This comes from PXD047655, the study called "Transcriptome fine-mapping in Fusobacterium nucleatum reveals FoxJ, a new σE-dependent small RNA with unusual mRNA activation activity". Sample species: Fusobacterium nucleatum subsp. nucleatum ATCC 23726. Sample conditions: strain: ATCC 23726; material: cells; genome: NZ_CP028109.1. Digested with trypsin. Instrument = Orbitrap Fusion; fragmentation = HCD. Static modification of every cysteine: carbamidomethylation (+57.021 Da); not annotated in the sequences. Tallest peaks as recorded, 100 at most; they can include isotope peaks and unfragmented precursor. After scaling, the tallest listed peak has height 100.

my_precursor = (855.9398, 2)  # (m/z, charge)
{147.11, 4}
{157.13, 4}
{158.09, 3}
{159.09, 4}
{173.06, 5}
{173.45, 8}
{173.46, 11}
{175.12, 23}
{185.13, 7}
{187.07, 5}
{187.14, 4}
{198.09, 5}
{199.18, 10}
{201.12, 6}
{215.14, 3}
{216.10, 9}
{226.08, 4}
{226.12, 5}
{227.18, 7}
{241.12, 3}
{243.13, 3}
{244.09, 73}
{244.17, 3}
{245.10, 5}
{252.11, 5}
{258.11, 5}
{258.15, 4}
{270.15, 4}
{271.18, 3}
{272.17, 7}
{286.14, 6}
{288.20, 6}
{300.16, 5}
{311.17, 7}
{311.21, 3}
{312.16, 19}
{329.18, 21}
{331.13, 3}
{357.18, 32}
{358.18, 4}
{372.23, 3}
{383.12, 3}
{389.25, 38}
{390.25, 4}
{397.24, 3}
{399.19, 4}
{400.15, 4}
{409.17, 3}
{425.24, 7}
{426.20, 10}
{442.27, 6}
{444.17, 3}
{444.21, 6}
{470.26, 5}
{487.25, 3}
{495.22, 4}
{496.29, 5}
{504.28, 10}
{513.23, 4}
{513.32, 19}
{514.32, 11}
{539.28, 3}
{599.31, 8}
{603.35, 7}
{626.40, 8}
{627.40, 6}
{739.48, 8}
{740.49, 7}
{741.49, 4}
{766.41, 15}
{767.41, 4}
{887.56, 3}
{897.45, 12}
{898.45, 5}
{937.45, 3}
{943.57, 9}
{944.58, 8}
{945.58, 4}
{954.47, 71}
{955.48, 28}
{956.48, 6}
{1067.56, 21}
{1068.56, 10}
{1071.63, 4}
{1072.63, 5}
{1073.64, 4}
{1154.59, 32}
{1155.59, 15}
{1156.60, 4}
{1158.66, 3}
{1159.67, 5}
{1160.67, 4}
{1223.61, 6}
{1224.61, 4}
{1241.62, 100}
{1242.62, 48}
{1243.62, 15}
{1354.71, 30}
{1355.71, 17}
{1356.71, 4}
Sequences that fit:
  GDALISSLGMYVDTLR (very high, 99%)
PTMs: none | Formula: C74H123N19O25S | Theoretical neutral mass: 1709.8658 Da | Mass error: -0.5 ppm | Matched intensity: 74% | Protein match: Fusobacterium outer membrane protein family (HMPREF0397_1154, D5RD69) | Protein positions: 1475-1490 | Observed mass: 1709.865 Da | Order not fixed by the main ion series: G1-D2
Fragment annotation: {"1241.62": "y11+", "244.09": "b3+", "954.47": "y8+", "1242.62": "y11+ 13C", "389.25": "y3+", "357.18": "b4+", "1154.59": "y10+", "1354.71": "y12+", "955.48": "y8+ 13C", "175.12": "y1+", "1067.56": "y9+", "329.18": "a4+", "1355.71": "y12+ 13C", "766.41": "y6+", "1243.62": "y11+ 13C2", "1155.59": "y10+ 13C", "897.45": "y7+", "1068.56": "y9+ 13C", "504.28": "y4+", "199.18": "int(LI-CO)", "216.10": "a3+", "603.35": "y5+", "227.18": "int(LI)", "185.13": "int(AL)", "442.27": "a5+", "201.12": "int(IS)", "956.48": "y8+ 13C2", "1223.61": "y11-H2O+", "288.20": "y2+", "245.10": "b3+ 13C", "470.26": "b5+", "300.16": "int(DAL)", "173.06": "b2+", "898.45": "y7+ 13C", "187.07": "int(DA)", "1356.71": "y12+ 13C2", "390.25": "y3+ 13C", "157.13": "int(AL-CO)", "767.41": "y6+ 13C", "1156.60": "y10+ 13C2", "258.15": "int(SLG)", "1224.61": "y11-H2O+ 13C", "358.18": "b4+ 13C", "226.08": "b3-H2O+", "187.14": "int(TL-CO)", "271.18": "y2-NH3+", "215.14": "int(TL)", "487.25": "y4-NH3+", "372.23": "y3-NH3+", "937.45": "y8-NH3+", "158.09": "y1-NH3+", "539.28": "b6-H2O+"}